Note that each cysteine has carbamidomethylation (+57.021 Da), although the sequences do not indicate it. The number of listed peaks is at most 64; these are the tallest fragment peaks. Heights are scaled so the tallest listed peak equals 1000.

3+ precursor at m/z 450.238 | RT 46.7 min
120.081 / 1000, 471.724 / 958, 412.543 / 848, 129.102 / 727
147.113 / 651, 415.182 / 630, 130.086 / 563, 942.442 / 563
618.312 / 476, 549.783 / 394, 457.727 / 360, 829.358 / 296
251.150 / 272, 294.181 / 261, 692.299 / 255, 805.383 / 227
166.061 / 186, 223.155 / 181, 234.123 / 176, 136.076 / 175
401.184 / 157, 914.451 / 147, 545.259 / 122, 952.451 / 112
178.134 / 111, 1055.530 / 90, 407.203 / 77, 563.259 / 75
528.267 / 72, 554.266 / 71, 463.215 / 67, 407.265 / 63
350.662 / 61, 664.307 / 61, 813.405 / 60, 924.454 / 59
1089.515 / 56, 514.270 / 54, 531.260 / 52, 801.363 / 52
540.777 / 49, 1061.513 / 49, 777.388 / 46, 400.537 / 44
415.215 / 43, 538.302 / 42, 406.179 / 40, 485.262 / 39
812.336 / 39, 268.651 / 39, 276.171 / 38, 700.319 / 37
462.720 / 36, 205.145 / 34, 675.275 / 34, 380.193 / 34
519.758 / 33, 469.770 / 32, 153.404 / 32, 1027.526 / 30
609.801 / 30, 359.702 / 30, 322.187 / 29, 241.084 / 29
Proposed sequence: LHERYNELFK, confident
PTMs: none; Elemental formula: C62H93N17O17; Bond coverage: 8 of 9; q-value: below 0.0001; Source protein: JNK-interacting protein 3 (LOC113506656, A0A7E5WWT9); Location: 159-168; Taxon: Trichoplusia ni; Stretches of unproven order: Y5-N6
Labelled peaks: imm F at 120.081, b7^2 at 471.724, y9^3 at 412.543, y1-H2O at 129.102, y1 at 147.113, y1-NH3 at 130.086, b7 at 942.442, y9^2 at 618.312, y8^2 at 549.783, b2 at 251.150, y2 at 294.181, a2 at 223.155, imm Y at 136.076, a7 at 914.451, b8 at 1055.530, b6^2 at 407.203, internal ERYN at 563.259, b8^2 at 528.267, b7-NH3^2 at 463.215, y3 at 407.265, b6 at 813.405, y8-H2O^2 at 540.777, y7^2 at 485.262, b4^2 at 268.651, y2-H2O at 276.171, b7-H2O^2 at 462.720, b3 at 380.193, b8-NH3^2 at 519.758, a8 at 1027.526, y9-NH3^2 at 609.801

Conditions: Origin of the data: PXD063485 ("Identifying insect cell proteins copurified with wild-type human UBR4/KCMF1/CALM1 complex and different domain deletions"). Species: Trichoplusia ni. Sample conditions: strain: High Five cells; material: purified recombinant human UBR4/KCMF1/CALM1 complex with copurified insect proteins; extract: HisTrap affinity and size-exclusion purification. The proteins underwent trypsin digestion. Tandem mass spectra were obtained on Orbitrap Exploris 480 by means of HCD fragmentation.